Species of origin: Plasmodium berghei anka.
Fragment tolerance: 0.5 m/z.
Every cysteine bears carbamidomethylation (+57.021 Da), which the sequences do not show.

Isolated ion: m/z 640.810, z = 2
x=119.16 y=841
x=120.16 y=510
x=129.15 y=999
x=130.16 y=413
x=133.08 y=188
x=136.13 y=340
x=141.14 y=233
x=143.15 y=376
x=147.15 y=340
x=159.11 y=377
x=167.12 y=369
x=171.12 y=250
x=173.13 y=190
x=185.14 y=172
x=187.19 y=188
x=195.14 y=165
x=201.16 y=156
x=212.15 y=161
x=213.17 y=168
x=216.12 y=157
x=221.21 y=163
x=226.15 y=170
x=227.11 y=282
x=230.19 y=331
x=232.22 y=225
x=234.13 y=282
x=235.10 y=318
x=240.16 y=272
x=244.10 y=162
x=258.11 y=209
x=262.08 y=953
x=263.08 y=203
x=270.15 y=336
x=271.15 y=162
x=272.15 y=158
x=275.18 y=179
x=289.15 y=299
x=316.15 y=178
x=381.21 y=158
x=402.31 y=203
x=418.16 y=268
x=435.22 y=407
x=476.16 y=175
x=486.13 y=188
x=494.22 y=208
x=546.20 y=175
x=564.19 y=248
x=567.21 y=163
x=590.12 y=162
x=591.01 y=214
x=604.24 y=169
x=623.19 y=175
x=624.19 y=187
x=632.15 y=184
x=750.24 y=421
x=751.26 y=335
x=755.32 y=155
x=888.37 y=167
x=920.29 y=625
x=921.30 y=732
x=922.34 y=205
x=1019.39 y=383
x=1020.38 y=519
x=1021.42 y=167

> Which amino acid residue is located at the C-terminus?
Lysine (K).

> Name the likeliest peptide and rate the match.
TCVGIWECKK
Chance of being right: 0.99

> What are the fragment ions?
147.15 -> y1 | 275.18 -> y2 | 435.22 -> y3 | 564.19 -> y4 | 750.24 -> y5 | 920.29 -> y7 | 1019.39 -> y8 | 262.08 -> b2 | 418.16 -> b4 | 129.15 -> y1-18 | 258.11 -> y2-17 | 546.20 -> y4-18 | 244.10 -> b2-18 | 234.13 -> a2 | 159.11 -> immonium W

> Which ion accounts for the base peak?
At m/z 129.15: y1-18, corresponding to the last residue (K), charge 1+ after loss of water.

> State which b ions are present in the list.
b2 and b4.